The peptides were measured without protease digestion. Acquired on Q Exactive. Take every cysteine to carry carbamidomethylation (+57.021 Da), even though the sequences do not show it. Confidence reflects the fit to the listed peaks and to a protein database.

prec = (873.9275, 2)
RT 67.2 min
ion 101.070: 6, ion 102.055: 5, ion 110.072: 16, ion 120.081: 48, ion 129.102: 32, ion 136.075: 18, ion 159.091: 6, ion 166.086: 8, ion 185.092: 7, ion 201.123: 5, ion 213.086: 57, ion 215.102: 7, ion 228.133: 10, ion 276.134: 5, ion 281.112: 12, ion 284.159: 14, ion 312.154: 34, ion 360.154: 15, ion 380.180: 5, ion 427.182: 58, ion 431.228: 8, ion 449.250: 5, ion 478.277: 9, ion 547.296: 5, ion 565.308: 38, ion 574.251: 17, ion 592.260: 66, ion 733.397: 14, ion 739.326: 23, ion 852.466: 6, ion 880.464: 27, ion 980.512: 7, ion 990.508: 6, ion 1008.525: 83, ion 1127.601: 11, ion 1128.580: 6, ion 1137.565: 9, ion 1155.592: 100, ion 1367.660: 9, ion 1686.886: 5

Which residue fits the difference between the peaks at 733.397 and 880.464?
The step is 147.067; phenylalanine (F) has residue mass 147.068 and matches it.

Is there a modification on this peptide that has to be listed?
The answer is no.

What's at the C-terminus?
That is phenylalanine (F).

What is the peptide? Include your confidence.
* VQLHSPAFQFPDVDF, 99%

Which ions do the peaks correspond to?
1155.59  b10
1008.53  b9
592.26  y5
427.18  int. PDVD
213.09  int. PD
120.08  immonium F
565.31  b5
312.15  int. PDV
880.46  b8
739.33  y6
574.25  y5-H2O
110.07  immonium H
360.15  int. FPD
733.40  b7
281.11  y2
1127.60  a10
228.13  b2
478.28  b4
1367.66  b12
166.09  y1
215.10  int. DV
185.09  int. SP
101.07  immonium Q
990.51  b9-H2O
852.47  a8
276.13  int. FQ
380.18  y3
547.30  b5-H2O

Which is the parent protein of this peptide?
Clusterin (Clu, Q06890), residues 259 to 273.

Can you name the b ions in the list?
b2, b4, b5, b7, b8, b9, b10 and b12.

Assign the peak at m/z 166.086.
The annotation at m/z 166.086 is y1, which stands for the last residue (F), charge 1+.

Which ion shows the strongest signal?
m/z 1155.592 is assigned as b10, that is, the first 10 residues (VQLHSPAFQF), charge 1+.